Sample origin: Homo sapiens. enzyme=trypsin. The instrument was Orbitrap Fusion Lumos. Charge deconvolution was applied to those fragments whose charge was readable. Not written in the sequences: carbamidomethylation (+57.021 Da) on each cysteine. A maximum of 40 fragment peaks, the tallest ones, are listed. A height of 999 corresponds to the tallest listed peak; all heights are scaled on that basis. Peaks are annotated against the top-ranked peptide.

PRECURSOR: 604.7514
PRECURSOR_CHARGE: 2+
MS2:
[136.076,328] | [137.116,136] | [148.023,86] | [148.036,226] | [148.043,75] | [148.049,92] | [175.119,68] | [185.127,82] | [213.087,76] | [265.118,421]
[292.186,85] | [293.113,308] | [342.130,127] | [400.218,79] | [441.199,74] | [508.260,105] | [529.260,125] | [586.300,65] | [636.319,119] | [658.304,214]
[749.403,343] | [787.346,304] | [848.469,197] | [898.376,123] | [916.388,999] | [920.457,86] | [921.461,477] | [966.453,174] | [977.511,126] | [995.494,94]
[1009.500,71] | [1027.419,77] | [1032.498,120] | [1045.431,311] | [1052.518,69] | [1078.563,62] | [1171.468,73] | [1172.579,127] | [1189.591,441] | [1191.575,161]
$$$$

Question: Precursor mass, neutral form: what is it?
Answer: By the relation M = (m/z − 1.00728) × 2, M is 1207.488 Da.

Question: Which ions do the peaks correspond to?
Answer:
- y1, 185.127
- y3, 400.218
- y4, 529.260
- y5, 658.304
- y6, 787.346
- y7, 916.388
- y8, 1045.431
- b2, 293.113
- y7-H2O, 898.376
- y8-H2O, 1027.419
- a2, 265.118
- imm Y, 136.076

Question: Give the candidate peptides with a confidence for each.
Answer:
  YEEEEEQSR(+10.01) | 99%

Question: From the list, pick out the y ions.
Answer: y1, y3, y4, y5, y6, y7 and y8.

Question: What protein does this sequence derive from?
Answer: FACT complex subunit SPT16 (SUPT16H, Q9Y5B9), residues 1006 to 1014.

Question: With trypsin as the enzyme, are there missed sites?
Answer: Zero.

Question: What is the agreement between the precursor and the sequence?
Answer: The error is +1.2 ppm relative to the theoretical m/z of 604.7507.